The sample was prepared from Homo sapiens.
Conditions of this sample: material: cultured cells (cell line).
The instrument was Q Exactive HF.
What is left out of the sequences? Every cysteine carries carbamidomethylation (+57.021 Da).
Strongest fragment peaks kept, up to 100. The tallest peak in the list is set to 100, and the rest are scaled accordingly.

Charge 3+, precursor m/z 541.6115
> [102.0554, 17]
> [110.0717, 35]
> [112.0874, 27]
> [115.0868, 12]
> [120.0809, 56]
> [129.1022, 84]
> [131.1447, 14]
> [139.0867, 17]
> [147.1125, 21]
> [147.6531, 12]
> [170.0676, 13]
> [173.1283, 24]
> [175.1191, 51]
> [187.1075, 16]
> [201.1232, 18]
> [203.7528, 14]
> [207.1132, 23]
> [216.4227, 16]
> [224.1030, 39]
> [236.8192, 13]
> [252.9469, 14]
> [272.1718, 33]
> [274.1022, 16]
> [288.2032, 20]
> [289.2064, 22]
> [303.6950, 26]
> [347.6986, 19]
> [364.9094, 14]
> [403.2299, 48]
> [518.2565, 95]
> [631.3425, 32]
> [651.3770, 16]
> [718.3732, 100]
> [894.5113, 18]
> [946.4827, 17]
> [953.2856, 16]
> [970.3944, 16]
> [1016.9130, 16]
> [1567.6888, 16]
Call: S(+79.97)PGKVKDISIDVER
Match confidence: 99%
Calculated monoisotopic mass: 1621.8077 Da; Protein's organism: Homo sapiens
Matched peaks:
175.1191 → y1+
403.2299 → y3+
518.2565 → y4+
631.3425 → y5+
718.3732 → y6+
946.4827 → y8+
651.3770 → y11++
224.1030 → b3-H3PO4+
347.6986 → b7-H3PO4++
894.5113 → b9-H3PO4+
173.1283 → int(IS-CO)
201.1232 → int(IS)
102.0554 → imm E
112.0874 → imm R-NH3